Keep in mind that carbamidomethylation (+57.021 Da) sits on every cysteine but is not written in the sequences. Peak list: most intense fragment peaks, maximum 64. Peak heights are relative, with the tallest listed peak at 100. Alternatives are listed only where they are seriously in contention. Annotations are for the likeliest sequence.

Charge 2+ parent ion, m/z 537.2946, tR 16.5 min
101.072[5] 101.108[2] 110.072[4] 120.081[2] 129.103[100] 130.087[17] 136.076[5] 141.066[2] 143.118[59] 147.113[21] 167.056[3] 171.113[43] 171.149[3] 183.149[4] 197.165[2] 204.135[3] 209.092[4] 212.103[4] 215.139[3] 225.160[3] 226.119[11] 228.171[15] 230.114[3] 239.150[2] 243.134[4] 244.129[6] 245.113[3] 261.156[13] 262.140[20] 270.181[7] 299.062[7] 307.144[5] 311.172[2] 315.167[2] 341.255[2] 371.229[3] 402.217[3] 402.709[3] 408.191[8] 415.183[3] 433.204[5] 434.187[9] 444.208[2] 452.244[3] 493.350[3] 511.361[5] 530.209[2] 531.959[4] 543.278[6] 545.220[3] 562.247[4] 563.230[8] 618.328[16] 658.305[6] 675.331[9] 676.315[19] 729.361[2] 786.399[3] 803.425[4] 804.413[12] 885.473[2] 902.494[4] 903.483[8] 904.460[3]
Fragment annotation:
y1	147.11
y2	262.14
y4	434.19
y5	563.23
y6	676.32
y7	804.41
y7^2	402.71
y8	903.48
y8^2	452.24
b2	171.11
b3	270.18
b5	511.36
y1-H2O	129.10
y1-NH3	130.09
y2-H2O	244.13
y2-NH3	245.11
y5-H2O	545.22
y6-H2O	658.31
y7-H2O	786.40
y8-H2O	885.47
b5-H2O	493.35
a2	143.12
int LE-CO	215.14
int VK	228.17
int LE	243.13
int VKL	341.26
int KLE	371.23
int LEGD	415.18
immonium K	101.11
Proposed peptide: AVVKLEGDN[Deamidated]K, 98%
Molecular formula: C46H80N12O17
Bonds covered: 7 of 9
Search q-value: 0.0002
Organism: Mus musculus
Precursor neutral mass: 1072.575 Da
Stretches of unproven order: A1-V2, G7-D8

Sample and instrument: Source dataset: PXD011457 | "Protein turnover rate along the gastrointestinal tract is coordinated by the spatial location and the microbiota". Sample source (organism): Mus musculus. Proteins were cut into peptides with trypsin. The peptide ions were fragmented by HCD.